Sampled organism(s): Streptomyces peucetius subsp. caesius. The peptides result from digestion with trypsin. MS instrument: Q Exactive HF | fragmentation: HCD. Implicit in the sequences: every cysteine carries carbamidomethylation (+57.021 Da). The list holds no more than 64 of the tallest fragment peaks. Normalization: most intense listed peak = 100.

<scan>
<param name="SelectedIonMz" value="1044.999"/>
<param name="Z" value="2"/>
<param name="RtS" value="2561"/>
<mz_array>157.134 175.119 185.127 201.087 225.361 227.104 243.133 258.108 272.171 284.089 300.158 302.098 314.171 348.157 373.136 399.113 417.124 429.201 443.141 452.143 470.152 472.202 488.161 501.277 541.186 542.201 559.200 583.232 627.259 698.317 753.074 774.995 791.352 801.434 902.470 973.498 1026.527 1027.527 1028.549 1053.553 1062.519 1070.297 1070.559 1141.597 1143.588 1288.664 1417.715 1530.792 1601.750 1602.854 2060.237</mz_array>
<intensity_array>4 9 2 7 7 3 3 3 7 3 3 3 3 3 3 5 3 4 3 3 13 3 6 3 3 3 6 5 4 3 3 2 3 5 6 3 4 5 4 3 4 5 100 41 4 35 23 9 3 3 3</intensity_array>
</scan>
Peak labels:
175.119,y1+
272.171,y2+
501.277,y5+
902.470,y10+
973.498,y11+
1070.559,y12+
1141.597,y13+
1288.664,y14+
1417.715,y15+
1530.792,y16+
201.087,b2+
258.108,b3+
373.136,b4+
488.161,b5+
559.200,b6+
470.152,b5-H2O+
541.186,b6-H2O+
157.134,internal AL-CO
185.127,internal AL
243.133,internal LE
284.089,internal EGD-H2O
300.158,internal DAL
302.098,internal EGD
314.171,internal ALE
348.157,internal EFA
417.124,internal EGDD
429.201,internal DALE
Candidates, best first:
1) AEGDDALEFAPATGTAAGATPR 0.99
Molecular formula: C88H137N25O34; Explained intensity: 78%; Neutral mass: 2087.983 Da; Specificity: one end was not made by the enzyme; Order not fixed by the main ion series: A1-E2, T13-A17, G18-T20